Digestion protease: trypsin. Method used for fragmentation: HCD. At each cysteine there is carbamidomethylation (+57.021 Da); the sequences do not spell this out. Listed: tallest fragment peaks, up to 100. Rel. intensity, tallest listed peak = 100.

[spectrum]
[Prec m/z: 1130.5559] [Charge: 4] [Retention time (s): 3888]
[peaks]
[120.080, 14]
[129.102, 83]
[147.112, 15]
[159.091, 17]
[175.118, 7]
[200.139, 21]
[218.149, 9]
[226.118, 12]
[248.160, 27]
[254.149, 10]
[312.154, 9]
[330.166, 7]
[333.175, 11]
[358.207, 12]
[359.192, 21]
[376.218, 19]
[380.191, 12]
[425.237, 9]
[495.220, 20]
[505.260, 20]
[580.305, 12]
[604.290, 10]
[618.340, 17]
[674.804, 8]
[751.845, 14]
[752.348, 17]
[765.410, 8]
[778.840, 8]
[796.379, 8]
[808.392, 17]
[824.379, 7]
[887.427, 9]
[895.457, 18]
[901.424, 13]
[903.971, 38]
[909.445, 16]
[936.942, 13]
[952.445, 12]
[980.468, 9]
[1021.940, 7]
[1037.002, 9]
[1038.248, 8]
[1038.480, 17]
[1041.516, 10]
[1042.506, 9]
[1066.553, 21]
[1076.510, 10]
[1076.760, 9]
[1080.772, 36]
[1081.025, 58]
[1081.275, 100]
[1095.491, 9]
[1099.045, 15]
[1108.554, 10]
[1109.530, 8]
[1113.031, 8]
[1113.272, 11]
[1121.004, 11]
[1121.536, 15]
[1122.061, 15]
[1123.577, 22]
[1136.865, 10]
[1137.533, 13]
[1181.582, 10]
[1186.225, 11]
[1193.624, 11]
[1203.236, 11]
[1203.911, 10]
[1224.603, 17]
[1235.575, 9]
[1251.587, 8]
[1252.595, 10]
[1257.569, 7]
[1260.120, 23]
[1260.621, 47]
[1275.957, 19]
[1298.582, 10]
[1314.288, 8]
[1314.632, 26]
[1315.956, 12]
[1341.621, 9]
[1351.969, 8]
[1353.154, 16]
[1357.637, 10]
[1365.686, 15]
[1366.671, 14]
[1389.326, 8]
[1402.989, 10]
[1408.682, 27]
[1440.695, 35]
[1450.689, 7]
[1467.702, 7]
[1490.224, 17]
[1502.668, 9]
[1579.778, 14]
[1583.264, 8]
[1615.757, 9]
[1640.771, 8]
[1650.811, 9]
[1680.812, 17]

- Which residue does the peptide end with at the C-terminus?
  That is lysine (K).

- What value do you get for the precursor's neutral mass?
  From (m/z − 1.00728) × 4 we get 4518.194 Da.

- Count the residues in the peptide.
  Number of residues: 39.

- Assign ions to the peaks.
  1081.275: y37^4+ 2nd isotope, 129.102: y1-H2O, 1081.025: y37^4+ isotope, 1260.621: y22^2+ isotope, 903.971: y15^2+, 1080.772: y37^4+, 1440.695: y12, 248.160: y2, 1314.632: y33^3+ isotope, 1260.120: y22^2+, 1123.577: y19^2+, 1066.553: y18^2+, 200.139: b2, 359.192: y3-NH3, 505.260: y4, 495.220: int. PGPQD, 376.218: y3, 1275.957: y32^3+, 895.457: y7-NH3, 618.340: y5, 159.091: immonium W, 1224.603: y21^2+, 1353.154: y23^2+, 147.112: y1, 120.080: immonium F, 1137.533: b20^2+, 358.207: y3-H2O, 380.191: int. PGPQ, 1203.236: b32^3+, 1041.516: y8, 312.154: int. TVE-H2O, 1341.621: y11, 1650.811: y14, 1314.288: y33^3+, 765.410: y6, 1251.587: y22-NH3^2+, 1389.326: y35^3+, 330.166: int. TVE

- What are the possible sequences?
  AKPGPQDTVERPFYDLWASDNPLDRPLVGQDEFFLEQTK
Reliability: 99%
Competing matches: nothing close